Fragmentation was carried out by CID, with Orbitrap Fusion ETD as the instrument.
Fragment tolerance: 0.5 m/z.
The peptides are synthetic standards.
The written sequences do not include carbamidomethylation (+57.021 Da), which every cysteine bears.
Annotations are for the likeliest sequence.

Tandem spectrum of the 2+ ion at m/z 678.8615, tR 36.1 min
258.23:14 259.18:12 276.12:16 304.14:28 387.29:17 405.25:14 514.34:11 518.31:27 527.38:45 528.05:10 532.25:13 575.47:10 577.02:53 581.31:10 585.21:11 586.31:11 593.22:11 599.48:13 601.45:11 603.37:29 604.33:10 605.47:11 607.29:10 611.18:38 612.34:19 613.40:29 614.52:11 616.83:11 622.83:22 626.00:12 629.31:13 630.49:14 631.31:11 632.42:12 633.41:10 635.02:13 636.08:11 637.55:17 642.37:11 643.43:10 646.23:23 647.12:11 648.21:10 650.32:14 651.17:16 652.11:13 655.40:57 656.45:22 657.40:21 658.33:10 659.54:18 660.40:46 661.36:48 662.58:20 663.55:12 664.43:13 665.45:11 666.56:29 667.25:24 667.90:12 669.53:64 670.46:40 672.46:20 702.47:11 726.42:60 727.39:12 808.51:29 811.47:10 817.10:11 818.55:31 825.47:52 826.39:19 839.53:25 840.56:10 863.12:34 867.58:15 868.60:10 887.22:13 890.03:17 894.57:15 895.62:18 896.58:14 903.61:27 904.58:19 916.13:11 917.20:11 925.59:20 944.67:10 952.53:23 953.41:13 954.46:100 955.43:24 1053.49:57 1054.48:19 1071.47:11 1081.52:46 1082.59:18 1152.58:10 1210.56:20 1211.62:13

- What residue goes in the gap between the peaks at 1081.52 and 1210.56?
  The two peaks differ by 129.04; this matches glutamate (E), residue mass 129.04.

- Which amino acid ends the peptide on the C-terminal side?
  That is lysine (K).

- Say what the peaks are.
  {"405.25": "y3 +EEK", "518.31": "y4 +L", "655.40": "y5 +H", "726.42": "y6 +A", "825.47": "y7 +V", "954.46": "y8 +E", "1053.49": "y9 +V", "527.38": "y9(2+)", "1152.58": "y10 +V", "577.02": "y10(2+)", "304.14": "b3 +GFV", "532.25": "b5 +VE", "702.47": "b7 +VA", "839.53": "b8 +H", "952.53": "b9 +L", "1081.52": "b10 +E", "1210.56": "b11 +E", "514.34": "b5-18", "613.40": "b6-18", "276.12": "y2 or a3", "669.53": "precursor-18(2+)", "614.52": "b6-18+i", "656.45": "y5+i", "727.39": "y6+i", "826.39": "y7+i", "840.56": "b8+i", "953.41": "b9+i", "955.43": "y8+i", "1054.48": "y9+i", "1082.59": "b10+i", "1211.62": "b11+i"}

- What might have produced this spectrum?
  GFVVEVAHLEEK (firm, 99%)

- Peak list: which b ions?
  b3, b5, b7, b8, b9, b10 and b11.